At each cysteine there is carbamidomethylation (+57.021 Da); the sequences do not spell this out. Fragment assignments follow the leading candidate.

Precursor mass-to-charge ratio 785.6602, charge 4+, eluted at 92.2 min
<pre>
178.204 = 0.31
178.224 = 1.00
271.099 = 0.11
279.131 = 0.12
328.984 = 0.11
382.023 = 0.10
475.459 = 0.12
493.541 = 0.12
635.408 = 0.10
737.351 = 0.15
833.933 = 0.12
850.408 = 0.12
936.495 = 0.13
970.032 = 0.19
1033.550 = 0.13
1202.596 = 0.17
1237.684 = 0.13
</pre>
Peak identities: {"833.93": "y14++", "1033.55": "y19++", "1202.60": "b11", "1237.68": "y10"}
Sequences that fit:
  KPLECLDAFGATGIMGLQWAK[+114.0429]HLGNAVK [0.55]

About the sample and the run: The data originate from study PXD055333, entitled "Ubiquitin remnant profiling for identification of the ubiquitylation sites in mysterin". Sample species: Homo sapiens. The sample: strain: HEK293T; material: cells; genotype: mysterin RING finger and ATPase mutant (H4014N/K2426A/K2775A) overexpression; extract: K-ε-GG ubiquitin remnant peptide enrichment. The sample was digested using trypsin. Acquisition details: instrument Orbitrap Fusion Lumos, fragmentation HCD.